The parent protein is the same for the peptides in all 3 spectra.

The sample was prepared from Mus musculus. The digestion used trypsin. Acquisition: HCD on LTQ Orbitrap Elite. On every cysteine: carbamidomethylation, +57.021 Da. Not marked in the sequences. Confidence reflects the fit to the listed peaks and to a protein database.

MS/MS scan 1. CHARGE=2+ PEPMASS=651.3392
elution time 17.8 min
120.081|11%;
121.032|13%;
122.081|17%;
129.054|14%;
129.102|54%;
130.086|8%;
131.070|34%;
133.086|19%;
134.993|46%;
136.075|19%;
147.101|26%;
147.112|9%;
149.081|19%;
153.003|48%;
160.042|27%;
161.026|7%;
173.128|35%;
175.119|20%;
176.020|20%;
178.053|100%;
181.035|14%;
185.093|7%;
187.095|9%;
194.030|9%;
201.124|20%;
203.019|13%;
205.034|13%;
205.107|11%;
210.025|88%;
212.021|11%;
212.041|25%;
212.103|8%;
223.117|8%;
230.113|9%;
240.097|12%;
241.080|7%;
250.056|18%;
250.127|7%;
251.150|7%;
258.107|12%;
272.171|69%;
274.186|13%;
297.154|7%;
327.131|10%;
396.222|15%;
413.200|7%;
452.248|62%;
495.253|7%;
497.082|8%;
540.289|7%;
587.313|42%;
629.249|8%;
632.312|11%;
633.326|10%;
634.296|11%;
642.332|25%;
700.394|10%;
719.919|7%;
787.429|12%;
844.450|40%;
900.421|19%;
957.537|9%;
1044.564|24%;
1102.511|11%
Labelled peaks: y_1 = 175.12 | a_2 = 230.11 | b_2-H2O = 240.10 | b_2-NH3 = 241.08 | b_2 = 258.11 | y_2 = 274.19 | b_3-H2O = 327.13 | y_5 = 587.31 | prec-H2O++ = 642.33 | y_6 = 700.39 | y_7 = 787.43 | y_8 = 844.45 | y_9 = 957.54 | y_10 = 1044.56
Call: QESLGSLPSEVR, 0.99

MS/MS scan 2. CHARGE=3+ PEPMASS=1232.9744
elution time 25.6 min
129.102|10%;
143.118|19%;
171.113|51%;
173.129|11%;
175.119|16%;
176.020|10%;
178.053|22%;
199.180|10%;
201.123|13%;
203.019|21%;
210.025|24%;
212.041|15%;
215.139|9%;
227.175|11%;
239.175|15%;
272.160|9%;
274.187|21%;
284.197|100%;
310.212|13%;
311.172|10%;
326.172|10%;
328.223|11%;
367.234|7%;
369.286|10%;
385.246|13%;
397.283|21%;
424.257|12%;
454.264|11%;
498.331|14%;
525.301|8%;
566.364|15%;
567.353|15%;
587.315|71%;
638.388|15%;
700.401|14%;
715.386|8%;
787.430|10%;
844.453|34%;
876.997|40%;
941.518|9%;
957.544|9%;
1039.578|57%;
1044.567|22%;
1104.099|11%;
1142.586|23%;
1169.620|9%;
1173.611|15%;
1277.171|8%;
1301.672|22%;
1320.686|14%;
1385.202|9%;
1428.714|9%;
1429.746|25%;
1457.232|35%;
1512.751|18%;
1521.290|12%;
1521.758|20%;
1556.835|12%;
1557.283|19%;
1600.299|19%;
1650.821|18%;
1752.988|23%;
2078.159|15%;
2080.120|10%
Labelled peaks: a_2 = 143.12 | b_2 = 171.11 | int(SL-CO) = 173.13 | y_1 = 175.12 | int(LL-CO) = 199.18 | int(SL) = 201.12 | int(LT) = 215.14 | int(LL) = 227.18 | y_2 = 274.19 | b_3 = 284.20 | int(LLT-H2O) = 310.21 | int(EPV) = 326.17 | int(LLT) = 328.22 | a_4 = 369.29 | b_4 = 397.28 | b_5 = 498.33 | b_6-H2O = 567.35 | y_5 = 587.32 | b_7-H2O = 638.39 | y_6 = 700.40 | y_13++ = 715.39 | y_7 = 787.43 | y_8 = 844.45 | y_16++ = 877.00 | y_17++ = 941.52 | y_9 = 957.54 | y_19++ = 1039.58 | y_10 = 1044.57 | y_20++ = 1104.10 | y_21++ = 1169.62 | y_11 = 1173.61 | y_23++ = 1277.17 | y_12 = 1301.67 | y_24++ = 1320.69 | y_25++ = 1385.20 | y_26++ = 1428.71 | y_27++ = 1457.23 | y_28-NH3++ = 1512.75 | y_30++ = 1600.30 | y_31++ = 1650.82 | y_16 = 1752.99 | y_19 = 2078.16
Call: AVLLTSAQGSESSQMEPVEPLLKQESLGSLPSEVR, 0.99

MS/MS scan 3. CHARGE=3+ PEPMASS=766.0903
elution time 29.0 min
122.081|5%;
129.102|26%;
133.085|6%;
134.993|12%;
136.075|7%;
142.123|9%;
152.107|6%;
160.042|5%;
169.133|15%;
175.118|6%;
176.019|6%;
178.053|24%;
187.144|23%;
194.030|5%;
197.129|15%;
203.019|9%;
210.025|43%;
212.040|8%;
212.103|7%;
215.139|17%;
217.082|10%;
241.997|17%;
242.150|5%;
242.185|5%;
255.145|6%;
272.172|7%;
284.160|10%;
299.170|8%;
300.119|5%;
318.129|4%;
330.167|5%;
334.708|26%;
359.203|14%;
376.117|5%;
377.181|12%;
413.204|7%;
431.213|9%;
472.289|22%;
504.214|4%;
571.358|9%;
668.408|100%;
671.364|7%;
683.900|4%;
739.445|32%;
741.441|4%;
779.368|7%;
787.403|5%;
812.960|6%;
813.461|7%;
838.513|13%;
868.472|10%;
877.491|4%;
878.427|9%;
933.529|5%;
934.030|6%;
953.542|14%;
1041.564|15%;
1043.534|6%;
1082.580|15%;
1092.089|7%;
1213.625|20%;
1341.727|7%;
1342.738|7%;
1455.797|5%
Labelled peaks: y_1 = 175.12 | a_2 = 187.14 | b_2-H2O = 197.13 | b_2 = 215.14 | int(SE) = 217.08 | int(LQ) = 242.15 | int(LK) = 242.19 | y_2-NH3 = 255.15 | y_2 = 272.17 | b_3-H2O = 284.16 | int(LQG) = 299.17 | int(TSE-H2O) = 300.12 | int(TSE) = 318.13 | int(SEL) = 330.17 | y_6++ = 334.71 | y_3 = 359.20 | int(MED) = 376.12 | b_4-H2O = 413.20 | b_4 = 431.21 | y_4 = 472.29 | int(KMED) = 504.21 | y_5 = 571.36 | y_6 = 668.41 | y_12++ = 671.36 | y_7 = 739.45 | y_15++ = 812.96 | y_15++ iso1 = 813.46 | y_8 = 838.51 | y_16-NH3++ = 868.47 | y_17++ = 933.53 | y_17++ iso1 = 934.03 | y_9 = 953.54 | y_19++ = 1041.56 | y_10 = 1082.58 | y_20++ = 1092.09 | y_11 = 1213.63 | y_12 = 1341.73 | y_12 iso1 = 1342.74
Call: LTSELQGLLKMEDVAPVLSPR, 0.99

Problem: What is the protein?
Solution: Zinc finger protein with KRAB and SCAN domains 3 (Zkscan3, Q91VW9).

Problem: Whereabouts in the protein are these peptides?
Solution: AVLLTSAQGSESSQMEPVEPLLKQESLGSLPSEVR (154-188), QESLGSLPSEVR (177-188), LTSELQGLLKMEDVAPVLSPR (205-225).

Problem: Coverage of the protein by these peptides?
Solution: Coverage: 56 of 553 residues, 10%.